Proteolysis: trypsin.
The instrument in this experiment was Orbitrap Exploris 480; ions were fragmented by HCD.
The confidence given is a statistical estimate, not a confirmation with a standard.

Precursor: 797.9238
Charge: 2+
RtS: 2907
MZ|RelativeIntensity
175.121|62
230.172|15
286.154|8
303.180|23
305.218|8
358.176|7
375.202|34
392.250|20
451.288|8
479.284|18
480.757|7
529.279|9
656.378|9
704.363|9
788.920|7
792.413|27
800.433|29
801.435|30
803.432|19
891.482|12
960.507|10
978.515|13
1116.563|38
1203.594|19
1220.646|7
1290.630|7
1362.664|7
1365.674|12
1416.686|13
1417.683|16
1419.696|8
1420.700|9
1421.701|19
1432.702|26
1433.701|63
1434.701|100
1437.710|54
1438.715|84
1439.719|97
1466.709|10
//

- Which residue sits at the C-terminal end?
  R = arginine.

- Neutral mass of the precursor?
  (m/z − 1.00728) × 2 = 1593.833 Da.

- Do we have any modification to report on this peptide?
  Yes, this peptide carries a TMTpro tag on the N-terminus.

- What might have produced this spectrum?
  [TMTpro]-SSPSEVSLEAER
Conf.: 99%

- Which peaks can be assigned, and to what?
  175.121  y1
375.202  y3
704.363  y6
803.432  y7
1116.563  y10
1203.594  y11
392.250  b1
479.284  b2
792.413  b5
891.482  b6
978.515  b7
1220.646  b9
286.154  y2-H2O
358.176  y3-NH3
960.507  b7-H2O
451.288  a2
788.920  p-H2O++
305.218  cleaved tag

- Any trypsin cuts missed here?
  There are none.

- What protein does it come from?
  Osmosensitive cation channel TMEM63C (Tmem63c, Q8CBX0), residues 88 to 99.